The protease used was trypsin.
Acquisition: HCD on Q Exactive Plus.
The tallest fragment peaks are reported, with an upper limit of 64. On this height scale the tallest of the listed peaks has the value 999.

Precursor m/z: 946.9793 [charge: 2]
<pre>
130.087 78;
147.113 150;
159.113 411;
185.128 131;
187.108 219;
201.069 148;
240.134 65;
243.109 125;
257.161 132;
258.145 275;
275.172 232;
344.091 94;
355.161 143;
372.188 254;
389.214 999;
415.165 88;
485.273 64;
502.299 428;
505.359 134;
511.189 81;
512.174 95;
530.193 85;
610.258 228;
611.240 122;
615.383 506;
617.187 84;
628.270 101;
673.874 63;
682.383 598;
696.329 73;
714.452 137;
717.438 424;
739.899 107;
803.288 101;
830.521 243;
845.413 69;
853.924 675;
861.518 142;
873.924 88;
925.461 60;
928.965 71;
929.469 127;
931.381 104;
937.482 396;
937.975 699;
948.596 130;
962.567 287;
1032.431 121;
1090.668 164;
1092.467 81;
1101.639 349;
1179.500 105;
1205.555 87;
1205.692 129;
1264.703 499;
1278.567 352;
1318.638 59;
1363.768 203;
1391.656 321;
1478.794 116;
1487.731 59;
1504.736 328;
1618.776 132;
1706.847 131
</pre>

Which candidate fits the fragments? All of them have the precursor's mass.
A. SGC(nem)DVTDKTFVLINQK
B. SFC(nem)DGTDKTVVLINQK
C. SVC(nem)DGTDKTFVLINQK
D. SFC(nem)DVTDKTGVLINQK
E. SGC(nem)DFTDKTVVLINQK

(C)

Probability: 0.99
Peak annotations: y1 = 147.113, y2 = 275.172, y3 = 389.214, y4 = 502.299, y5 = 615.383, y6 = 714.452, y7 = 861.518, y8 = 962.567, y9 = 1090.668, y10 = 1205.692, y12 = 1363.768, y12^2 = 682.383, y13 = 1478.794, y13^2 = 739.899, y14 = 1706.847, y14^2 = 853.924, b2 = 187.108, b3 = 415.165, b4 = 530.193, b7 = 803.288, b8 = 931.381, b9 = 1032.431, b10 = 1179.500, b11 = 1278.567, b12 = 1391.656, b12^2 = 696.329, b13 = 1504.736, b14 = 1618.776, b15^2 = 873.924, y1-17 = 130.087, y2-18 = 257.161, y2-17 = 258.145, y3-17 = 372.188, y4-17 = 485.273, y12-17^2 = 673.874, y14-17^2 = 845.413, a2 = 159.113, precursor-18^2 = 937.975, internal-NQ = 243.109, internal-C(nem)D = 344.091